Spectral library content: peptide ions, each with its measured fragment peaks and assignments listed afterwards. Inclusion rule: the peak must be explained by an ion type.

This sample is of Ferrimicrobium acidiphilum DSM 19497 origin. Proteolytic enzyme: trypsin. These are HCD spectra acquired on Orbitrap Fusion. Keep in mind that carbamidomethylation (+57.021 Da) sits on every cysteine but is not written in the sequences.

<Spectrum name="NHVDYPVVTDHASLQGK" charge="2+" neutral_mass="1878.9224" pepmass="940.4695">
<peak_mz>224.115 235.083 252.110 315.166 332.194 333.169 334.152 351.178 445.281 449.177 466.206 532.310 601.277 603.354 612.242 629.270 740.407 766.372 814.926 838.906 855.439 883.448 883.948 931.471 931.961 956.481 1055.546 1140.537 1233.660 1234.648 1251.674 1348.634 1397.711 1414.738 1511.744 1529.764 1628.835</peak_mz>
<abundance>4 13 71 4 5 5 6 41 4 12 38 8 13 7 6 38 24 4 4 11 9 8 10 14 33 20 15 5 7 5 100 4 4 40 5 56 35</abundance>
<ann>"a2+" "b2-NH3+" "b2+" "y3-NH3+" "y3+" "b3-H2O+" "b3-NH3+" "b3+" "y4+" "b4-NH3+" "b4+" "y5+" "a5+" "y6+" "b5-NH3+" "b5+" "y7+" "b14-NH3++" "y15++" "b15++" "y8+" "y16++" "y16++ 13C" "parent-H2O++" "parent-NH3++" "y9+" "y10+" "b10+" "y12-H2O+" "y12-NH3+" "y12+" "b12+" "y13-NH3+" "y13+" "y14-H2O+" "y14+" "y15+"</ann>
</Spectrum>
Estimated probability: 0.99

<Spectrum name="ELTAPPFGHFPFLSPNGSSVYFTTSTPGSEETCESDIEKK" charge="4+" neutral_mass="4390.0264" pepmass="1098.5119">
<peak_mz>215.140 225.124 243.134 275.210 326.172 344.182 397.210 415.219 517.336 683.335 719.390 804.862 855.395 898.900 949.432 950.761 951.097 979.769 980.108 999.949 1008.466 1033.010 1033.518 1073.487 1079.541 1155.017 1204.552 1238.566 1248.073 1248.565 1320.092 1323.649 1326.276 1341.667 1377.117 1377.609 1383.628 1417.147 1425.643 1426.143 1436.734 1437.745 1469.163 1469.658 1511.666 1523.771 1524.779 1541.784 1608.710 1647.758 1709.760 1796.792</peak_mz>
<abundance>34 9 21 7 42 21 43 11 7 17 11 38 12 13 15 41 100 12 34 31 8 6 9 36 11 68 14 10 13 24 11 10 38 6 8 19 7 7 47 93 12 15 18 40 6 24 28 36 76 8 10 8</abundance>
<ann>"a2+" "b2-H2O+" "b2+" "y2+" "b3-H2O+" "b3+" "b4-H2O+" "b4+" "y4+" "int PPFGHF" "y6+" "y14++" "y15++" "y16++" "y17++" "y26+++" "y26+++ 13C" "y27+++" "y27+++ 13C" "y18++" "y8+" "b20-H2O++" "b20-NH3++" "y19++" "b10-H2O+" "y20++" "y21++" "y10+" "y22++" "y22++ 13C" "y24++" "b12-H2O+" "y36+++" "b12+" "y25++" "y25++ 13C" "y38+++" "y26-NH3++" "y26++" "y26++ 13C" "b13-H2O+" "b13-H2O+ 13C" "y27++" "y27++ 13C" "y13+" "b14-H2O+" "b14-H2O+ 13C" "b14+" "y14+" "y30++" "y15+" "y16+"</ann>
</Spectrum>
Estimated probability: 0.99

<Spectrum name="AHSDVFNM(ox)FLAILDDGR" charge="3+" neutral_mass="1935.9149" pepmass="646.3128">
<peak_mz>232.141 347.168 459.694 462.197 510.233 533.233 575.282 589.768 688.366 759.401 771.346 872.488 918.382 1065.454 1249.562</peak_mz>
<abundance>10 9 43 25 9 10 40 8 50 100 25 27 40 25 11</abundance>
<ann>"y2+" "y3+" "b8++" "y4+" "b5+" "b9++" "y5+" "b10++" "y6+" "y7+" "b7+" "y8+" "b8+" "b9+" "b11+"</ann>
</Spectrum>
Estimated probability: 0.99